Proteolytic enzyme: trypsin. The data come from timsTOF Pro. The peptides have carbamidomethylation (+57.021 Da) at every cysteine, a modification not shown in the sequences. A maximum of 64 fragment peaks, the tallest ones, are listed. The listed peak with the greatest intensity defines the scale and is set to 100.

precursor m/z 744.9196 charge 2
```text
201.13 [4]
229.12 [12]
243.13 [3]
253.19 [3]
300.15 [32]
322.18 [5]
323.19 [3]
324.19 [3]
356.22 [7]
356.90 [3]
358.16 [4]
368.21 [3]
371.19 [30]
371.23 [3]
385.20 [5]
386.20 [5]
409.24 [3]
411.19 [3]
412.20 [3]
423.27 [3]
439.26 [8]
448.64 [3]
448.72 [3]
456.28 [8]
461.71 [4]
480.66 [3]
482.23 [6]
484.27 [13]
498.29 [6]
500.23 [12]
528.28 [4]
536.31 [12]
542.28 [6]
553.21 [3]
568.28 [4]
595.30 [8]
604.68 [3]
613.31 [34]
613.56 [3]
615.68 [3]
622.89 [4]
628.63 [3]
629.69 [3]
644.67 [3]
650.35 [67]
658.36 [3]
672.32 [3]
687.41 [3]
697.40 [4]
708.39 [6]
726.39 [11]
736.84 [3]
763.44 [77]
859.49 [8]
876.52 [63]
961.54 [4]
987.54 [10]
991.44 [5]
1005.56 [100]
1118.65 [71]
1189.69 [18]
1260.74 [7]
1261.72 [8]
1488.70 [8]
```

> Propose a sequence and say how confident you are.
DLAALELLNTLFR
Assignment confidence: 0.99

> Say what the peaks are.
{"1005.56": "y8", "763.44": "y6", "1118.65": "y9", "650.35": "y5", "876.52": "y7", "613.31": "b6", "300.15": "b3", "371.19": "b4", "1189.69": "y10", "484.27": "b5", "229.12": "b2", "536.31": "y4", "726.39": "b7", "595.30": "b6-18", "859.49": "y7-17", "456.28": "a5", "708.39": "b7-18", "385.20": "int. AALE", "322.18": "y2", "687.41": "y12^2"}

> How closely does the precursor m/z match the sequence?
The calculated m/z comes out at 744.9247, for an error of -6.8 ppm.